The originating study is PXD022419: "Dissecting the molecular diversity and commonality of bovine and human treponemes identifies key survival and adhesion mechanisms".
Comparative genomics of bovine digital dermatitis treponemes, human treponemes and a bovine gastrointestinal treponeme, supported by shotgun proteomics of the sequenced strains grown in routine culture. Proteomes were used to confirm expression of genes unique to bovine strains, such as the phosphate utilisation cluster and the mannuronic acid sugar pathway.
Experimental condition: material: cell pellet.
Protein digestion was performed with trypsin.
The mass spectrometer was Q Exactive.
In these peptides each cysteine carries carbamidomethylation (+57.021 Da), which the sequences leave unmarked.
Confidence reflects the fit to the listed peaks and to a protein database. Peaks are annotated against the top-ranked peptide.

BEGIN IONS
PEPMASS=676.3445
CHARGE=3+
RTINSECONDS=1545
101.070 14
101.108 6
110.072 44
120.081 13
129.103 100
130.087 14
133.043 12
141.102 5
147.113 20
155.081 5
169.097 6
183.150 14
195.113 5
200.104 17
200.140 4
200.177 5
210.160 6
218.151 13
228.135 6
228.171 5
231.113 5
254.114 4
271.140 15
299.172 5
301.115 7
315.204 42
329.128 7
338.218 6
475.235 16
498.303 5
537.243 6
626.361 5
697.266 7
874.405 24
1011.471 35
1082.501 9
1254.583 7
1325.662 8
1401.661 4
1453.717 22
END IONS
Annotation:
y1 +K	147.113
y2 +A	218.151
y3 +P	315.204
y4 +C	475.235
y8	874.405
y9 +H	1011.471
y10 +A	1082.501
y12 +TA	1254.583
y13 +F	1401.661
b2 +KV	228.171
b5 +QAA	498.303
b6 +Q	626.361
b13	1325.662
b14 +Q	1453.717
y1-H2O	129.103
y1-NH3	130.087
y2-H2O	200.140
b2-H2O	210.160
b3-H2O	338.218
a1	101.108
a2	200.177
int. PA-CO	141.102
int. PA	169.097
int. QA	200.104
int. VQ	228.135
int. QAA	271.140
int. VQA	299.172
int. GDQ	301.115
int. CPA	329.128
imm Q	101.070
imm H	110.072
imm F	120.081
imm C(cam)	133.043
Interpretation: KVQAAQFTAAHGDQVCPAK (0.99)
PTMs: only the fixed ones
Chemical formula: C87H139N27O27S
Monoisotopic mass: 2026.0054 Da
Precursor mass error: +3.1 ppm
Cleavages seen: 13 of 18